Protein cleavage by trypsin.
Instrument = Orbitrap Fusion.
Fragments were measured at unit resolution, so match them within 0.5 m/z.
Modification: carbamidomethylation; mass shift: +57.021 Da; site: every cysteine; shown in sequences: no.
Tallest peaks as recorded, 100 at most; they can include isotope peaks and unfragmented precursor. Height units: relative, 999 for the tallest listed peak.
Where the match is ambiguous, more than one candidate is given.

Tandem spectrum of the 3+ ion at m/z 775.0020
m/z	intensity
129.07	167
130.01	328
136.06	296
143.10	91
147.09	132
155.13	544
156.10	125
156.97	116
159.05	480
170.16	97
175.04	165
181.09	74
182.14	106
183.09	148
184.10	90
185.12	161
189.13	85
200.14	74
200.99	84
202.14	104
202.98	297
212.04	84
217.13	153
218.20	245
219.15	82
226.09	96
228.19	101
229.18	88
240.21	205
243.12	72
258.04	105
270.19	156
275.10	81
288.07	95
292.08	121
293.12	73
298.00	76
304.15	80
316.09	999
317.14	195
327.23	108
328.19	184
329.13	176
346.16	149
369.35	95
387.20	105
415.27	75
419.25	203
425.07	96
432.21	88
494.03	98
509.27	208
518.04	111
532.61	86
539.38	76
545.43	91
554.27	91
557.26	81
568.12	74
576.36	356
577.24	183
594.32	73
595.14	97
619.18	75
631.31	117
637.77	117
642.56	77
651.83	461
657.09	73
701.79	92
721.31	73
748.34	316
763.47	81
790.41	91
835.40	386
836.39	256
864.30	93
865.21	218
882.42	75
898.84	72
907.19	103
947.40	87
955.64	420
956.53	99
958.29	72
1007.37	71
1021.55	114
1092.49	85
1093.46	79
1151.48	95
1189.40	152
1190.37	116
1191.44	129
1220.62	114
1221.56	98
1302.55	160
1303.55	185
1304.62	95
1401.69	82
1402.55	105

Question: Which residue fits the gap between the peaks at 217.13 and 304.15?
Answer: The interval measures 87.02 and matches serine (S), residue mass 87.03.

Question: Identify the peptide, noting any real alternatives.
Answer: SESDLEESGPAAEWSGDGSGSLR, 99%

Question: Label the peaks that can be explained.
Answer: 159.05 W immonium, 175.04 y1, 189.13 a2, 217.13 b2, 270.19 y2-H2O, 288.07 y2, 304.15 b3, 346.16 y7++, 415.27 y4-NH3, 419.25 b4, 432.21 y4, 576.36 y6, 651.83 b13++, 748.34 y8, 790.41 b7, 835.40 y9, 836.39 y9 isotope, 1021.55 y10, 1302.55 b13

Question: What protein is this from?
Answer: Kinesin light chain (Klc2, A0A8I5Y868), residues 589 to 611.